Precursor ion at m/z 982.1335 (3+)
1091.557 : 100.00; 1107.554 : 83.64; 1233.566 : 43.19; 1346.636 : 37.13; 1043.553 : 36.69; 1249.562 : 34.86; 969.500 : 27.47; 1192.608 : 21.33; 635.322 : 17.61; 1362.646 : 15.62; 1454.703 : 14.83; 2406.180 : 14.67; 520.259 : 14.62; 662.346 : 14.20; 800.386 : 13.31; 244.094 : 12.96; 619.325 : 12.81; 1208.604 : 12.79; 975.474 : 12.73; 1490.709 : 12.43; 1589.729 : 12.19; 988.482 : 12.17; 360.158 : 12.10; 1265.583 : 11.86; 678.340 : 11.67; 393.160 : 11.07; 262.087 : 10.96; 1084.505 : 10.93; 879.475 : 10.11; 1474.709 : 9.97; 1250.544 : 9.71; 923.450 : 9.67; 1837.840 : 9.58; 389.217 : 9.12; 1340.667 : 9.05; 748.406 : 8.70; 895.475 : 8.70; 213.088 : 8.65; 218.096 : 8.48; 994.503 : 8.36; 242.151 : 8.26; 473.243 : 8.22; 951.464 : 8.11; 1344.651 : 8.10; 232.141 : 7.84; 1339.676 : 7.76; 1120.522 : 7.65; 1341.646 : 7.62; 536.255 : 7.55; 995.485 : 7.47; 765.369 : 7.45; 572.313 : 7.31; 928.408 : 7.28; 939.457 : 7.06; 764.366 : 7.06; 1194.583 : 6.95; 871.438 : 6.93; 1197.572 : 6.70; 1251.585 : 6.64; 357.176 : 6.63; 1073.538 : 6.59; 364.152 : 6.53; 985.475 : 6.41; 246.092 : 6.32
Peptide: NMFIRPTDEELQDFTPDFIVM(ox)NGAK
How sure: 0.98
Modified residues: oxidation on M21; Elemental formula: C130H198N32O42S2; Calculated mass: 2943.3783 Da; Share of listed intensity explained: 46%; Backbone bonds with an ion: 15 of 24; Organism: Enterobacter cloacae; Observed mass: 2943.379 Da
Peaks accounted for:
389.217	y4
536.255	y5
635.322	y6
748.406	y7
895.475	y8
1107.554	y10
1208.604	y11
678.340	y12^2+
985.475	y17^2+
246.092	b2
393.160	b3
662.346	b5
975.474	b8
1233.566	b10
1346.636	b11
1474.709	b12
1589.729	b13
1837.840	b15
1043.553	y10-CH4SO
1084.505	y19-H2O^2+
1341.646	y23-NH3^2+
218.096	a2
357.176	int(LQD)
360.158	int(PDF)
364.152	int(DFT)
473.243	int(PDFI)
572.313	int(PDFIV)

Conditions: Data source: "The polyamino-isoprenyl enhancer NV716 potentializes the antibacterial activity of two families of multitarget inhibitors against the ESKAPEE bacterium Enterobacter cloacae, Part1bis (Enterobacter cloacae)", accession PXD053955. Origin (species): Enterobacter cloacae. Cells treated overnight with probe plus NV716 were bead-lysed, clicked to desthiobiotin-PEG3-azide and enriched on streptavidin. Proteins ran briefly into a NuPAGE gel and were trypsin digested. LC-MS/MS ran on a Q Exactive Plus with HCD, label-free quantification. Recorded for this sample: strain: ATCC 23355; material: cell lysate; extract: streptavidin enrichment of click-labelled proteins. Enzymatic digestion was performed using trypsin. The experiment used Q Exactive Plus as its mass spectrometer. These are deconvoluted peaks, so an ion of higher charge, the precursor included, can appear at its 1+ m/z.